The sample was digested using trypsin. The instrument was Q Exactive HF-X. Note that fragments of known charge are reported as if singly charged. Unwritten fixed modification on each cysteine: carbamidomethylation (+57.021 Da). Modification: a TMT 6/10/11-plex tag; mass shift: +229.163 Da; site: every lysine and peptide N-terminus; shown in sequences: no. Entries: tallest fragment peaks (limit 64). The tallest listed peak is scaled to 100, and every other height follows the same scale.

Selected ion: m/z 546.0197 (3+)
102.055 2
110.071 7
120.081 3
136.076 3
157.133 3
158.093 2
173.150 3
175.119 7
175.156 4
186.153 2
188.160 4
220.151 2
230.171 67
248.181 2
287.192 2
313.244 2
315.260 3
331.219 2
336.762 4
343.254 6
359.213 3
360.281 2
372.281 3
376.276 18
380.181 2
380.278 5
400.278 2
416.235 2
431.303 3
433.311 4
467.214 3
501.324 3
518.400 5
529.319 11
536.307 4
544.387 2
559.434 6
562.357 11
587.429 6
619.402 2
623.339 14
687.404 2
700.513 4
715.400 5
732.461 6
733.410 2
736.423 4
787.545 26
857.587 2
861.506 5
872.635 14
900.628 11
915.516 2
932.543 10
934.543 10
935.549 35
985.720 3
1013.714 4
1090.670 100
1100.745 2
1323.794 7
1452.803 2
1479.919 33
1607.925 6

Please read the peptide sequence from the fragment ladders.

The precursor appears at m/z 546.0197 with charge 3+; its neutral mass is 1635.037 Da.

y series, C-terminal residue first, counted from water plus a proton (19.018):
y1 376.276: +357.258 = K(+229.16)
y2 536.307: +160.031 = C(+57.02)
y3 623.339: +87.032 = S
y4 736.423: +113.084 = L/I
From the last y ion to the whole peptide (MH+): 899.62 = a stretch of undetermined residues

From the N-terminus, the b series, with one proton (1.007) as its origin:
b1 587.429: +586.422 = K(+229.16) with the terminal +229.16
b2 700.513: +113.084 = L/I
b3 787.545: +87.032 = S
b4 900.628: +113.083 = L/I
b5 1013.714: +113.086 = L/I
b6 1100.745: +87.031 = S
Remainder from the last b ion to MH+ minus water: 517.29 = perhaps C(+57.02) + K(+229.16) (order unknown)

So the match is KLSLISCK, and its mass works out to 1635.036 Da. Telling L from I takes more than these masses.

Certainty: 0.99
Ion assignments: 376.276 (y1+), 536.307 (y2+), 623.339 (y3+), 736.423 (y4+), 587.429 (b1+), 700.513 (b2+), 787.545 (b3+), 900.628 (b4+), 1013.714 (b5+), 1100.745 (b6+), 559.434 (a1+), 872.635 (a4+), 985.720 (a5+), 230.171 (tag ion)